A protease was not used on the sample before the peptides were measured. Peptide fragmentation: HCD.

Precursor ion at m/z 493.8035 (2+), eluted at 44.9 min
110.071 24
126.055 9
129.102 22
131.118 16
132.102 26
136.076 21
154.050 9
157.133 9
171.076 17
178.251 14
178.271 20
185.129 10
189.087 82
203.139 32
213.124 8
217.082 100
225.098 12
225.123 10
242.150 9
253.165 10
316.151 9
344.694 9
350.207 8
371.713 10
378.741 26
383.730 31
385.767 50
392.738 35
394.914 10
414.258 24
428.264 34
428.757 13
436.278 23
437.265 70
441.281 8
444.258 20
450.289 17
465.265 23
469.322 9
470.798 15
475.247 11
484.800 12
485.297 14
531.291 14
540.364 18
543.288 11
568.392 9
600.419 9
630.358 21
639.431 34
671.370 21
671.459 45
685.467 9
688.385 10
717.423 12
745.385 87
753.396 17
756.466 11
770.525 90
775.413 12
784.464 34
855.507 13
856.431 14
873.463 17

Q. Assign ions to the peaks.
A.
132.102  y1
203.139  y2
600.419  y5
671.459  y6
770.525  y7
385.767  y7 2+
450.289  y8 2+
217.082  b2
316.151  b3
543.288  b5
784.464  b7
392.738  b7 2+
855.507  b8
185.129  y2-H2O
441.281  y8-H2O 2+
383.730  b7-H2O 2+
189.087  a2
484.800  parent-H2O 2+
469.322  int. ARKL
485.297  parent-H2O 2+ isotope

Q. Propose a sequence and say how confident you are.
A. SEVARKLAL 99%